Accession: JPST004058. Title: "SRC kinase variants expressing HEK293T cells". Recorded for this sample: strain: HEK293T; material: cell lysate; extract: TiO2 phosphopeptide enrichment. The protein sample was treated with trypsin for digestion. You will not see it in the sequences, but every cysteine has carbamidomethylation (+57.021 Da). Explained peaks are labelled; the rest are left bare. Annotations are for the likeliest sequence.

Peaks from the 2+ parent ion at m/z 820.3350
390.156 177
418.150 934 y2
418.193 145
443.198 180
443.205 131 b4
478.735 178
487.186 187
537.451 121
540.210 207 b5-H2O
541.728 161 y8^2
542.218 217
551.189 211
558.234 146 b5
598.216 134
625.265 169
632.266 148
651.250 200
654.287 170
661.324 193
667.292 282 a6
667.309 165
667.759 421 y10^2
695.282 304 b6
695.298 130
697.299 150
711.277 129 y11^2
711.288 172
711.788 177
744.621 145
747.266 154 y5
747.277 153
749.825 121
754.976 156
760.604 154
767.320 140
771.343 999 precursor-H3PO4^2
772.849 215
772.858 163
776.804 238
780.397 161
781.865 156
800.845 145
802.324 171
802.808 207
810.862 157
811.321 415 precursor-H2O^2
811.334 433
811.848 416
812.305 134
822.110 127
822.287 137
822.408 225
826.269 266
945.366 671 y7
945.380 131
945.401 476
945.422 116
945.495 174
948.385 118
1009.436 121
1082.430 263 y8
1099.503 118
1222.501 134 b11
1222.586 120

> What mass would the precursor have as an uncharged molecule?
Neutral mass = 2 × (m/z − 1.00728) = 1638.655 Da.

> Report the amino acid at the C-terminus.
R, arginine.

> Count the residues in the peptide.
Length: 13 residues.

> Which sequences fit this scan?
AFSHDHPTDVDY(+79.97)R (confidence 0.99)